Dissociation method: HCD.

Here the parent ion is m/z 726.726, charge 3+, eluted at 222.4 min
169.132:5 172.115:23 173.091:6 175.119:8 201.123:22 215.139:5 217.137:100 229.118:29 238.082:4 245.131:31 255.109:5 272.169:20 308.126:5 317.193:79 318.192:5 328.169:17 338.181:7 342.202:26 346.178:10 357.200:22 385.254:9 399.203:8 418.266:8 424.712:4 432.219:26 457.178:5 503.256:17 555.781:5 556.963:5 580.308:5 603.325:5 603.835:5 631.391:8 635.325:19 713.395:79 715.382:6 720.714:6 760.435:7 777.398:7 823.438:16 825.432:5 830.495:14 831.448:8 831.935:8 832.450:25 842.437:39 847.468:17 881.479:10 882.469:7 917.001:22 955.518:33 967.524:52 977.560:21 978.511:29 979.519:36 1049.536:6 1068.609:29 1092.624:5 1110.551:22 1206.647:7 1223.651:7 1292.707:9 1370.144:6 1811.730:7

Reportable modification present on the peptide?
Yes, the peptide has deamidation on N17.

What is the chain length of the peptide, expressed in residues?
20 residues.

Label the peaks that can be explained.
- 175.119: y1 +R
- 317.193: y3 +AA
- 432.219: y4 +N(deam)
- 503.256: y5 +A
- 713.395: y7 +PL
- 357.200: y7^2+
- 842.437: y8 +E
- 955.518: y9 +I
- 1068.609: y10 +L
- 603.325: y11^2+ +H
- 1292.707: y12 +S
- 831.935: y15^2+ +QEI
- 881.479: y16^2+ +V
- 917.001: y17^2+ +A
- 967.524: y18^2+ +T
- 245.131: b2 +ML
- 346.178: b3 +T
- 1110.551: b10
- 555.781: b10^2+
- 1223.651: b11 +L
- 823.438: y15-NH3^2+
- 328.169: b3-H2O
- 399.203: b4-H2O
- 217.137: a2
- 720.714: precursor-H2O^3+
- 173.091: TA internal
- 201.123: IS internal
- 215.139: LT internal
- 338.181: ISH internal

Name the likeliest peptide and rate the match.
MLTAVQEISHLIEPLAN(deam)AAR, 99%

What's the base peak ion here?
The peak at m/z 217.137 is a2: the first 2 residues (ML), charge 1+, minus CO.

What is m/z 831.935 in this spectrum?
The ion observed at m/z 831.935 is y15^2+. It represents the last 15 residues (QEISHLIEPLANAAR), charge 2+.

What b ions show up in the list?
b2, b3, b10 and b11.